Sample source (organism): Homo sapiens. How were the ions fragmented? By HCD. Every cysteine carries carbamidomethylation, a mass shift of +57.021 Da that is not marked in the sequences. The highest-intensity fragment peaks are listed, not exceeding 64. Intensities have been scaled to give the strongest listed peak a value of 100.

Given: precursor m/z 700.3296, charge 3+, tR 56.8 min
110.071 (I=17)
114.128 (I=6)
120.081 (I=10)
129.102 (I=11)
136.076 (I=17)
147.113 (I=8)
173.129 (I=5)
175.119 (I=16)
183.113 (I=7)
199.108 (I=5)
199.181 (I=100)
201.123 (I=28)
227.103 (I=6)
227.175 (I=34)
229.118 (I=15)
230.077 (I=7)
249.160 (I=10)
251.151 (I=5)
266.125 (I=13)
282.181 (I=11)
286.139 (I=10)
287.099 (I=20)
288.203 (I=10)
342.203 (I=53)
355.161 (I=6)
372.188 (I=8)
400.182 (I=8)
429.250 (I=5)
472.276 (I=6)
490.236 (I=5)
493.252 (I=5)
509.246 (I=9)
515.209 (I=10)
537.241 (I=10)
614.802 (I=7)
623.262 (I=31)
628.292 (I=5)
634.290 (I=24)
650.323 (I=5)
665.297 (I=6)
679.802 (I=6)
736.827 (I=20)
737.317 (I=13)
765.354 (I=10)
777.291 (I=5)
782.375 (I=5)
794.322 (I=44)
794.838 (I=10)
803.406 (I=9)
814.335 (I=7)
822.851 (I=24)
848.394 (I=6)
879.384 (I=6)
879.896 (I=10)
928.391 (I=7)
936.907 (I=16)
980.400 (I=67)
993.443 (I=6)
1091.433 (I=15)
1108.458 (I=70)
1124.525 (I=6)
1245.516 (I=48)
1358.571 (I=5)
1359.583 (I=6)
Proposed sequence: ILDLGN(+0.98)NIHQWCGSNSNR
Reliability: 65%
Not ruled out: ILDLGNN(+0.98)IHQWCGSNSNR (prob. 35%)
Protein: Gelsolin (GSN, P06396); Protein positions: 217-234
Ion assignments for the first candidate: a2 = 199.181, y9 = 1108.458, y8 = 980.400, b3 = 342.203, y10 = 1245.516, y7 = 794.322, b2 = 227.175, y10 2+ = 623.262, internal LD-CO = 201.123, y6 = 634.290, y14 2+ = 822.851, y12 2+ = 736.827, internal GN(+0.98)N = 287.099, immonium H = 110.071, y1 = 175.119, y16 2+ = 936.907, internal LD = 229.118, y9-NH3 = 1091.433, internal HQ = 266.125, internal DLG = 286.139, internal LGN(+0.98)N = 400.182, y14-NH3 2+ = 814.335, internal N(+0.98)N = 230.077, y16-NH3 2+ = 928.391, y17 2+ = 993.443, y11 2+ = 679.802, y15 2+ = 879.384, y4 = 490.236, internal NIHQ = 493.252, internal IH = 251.151, y7-NH3 = 777.291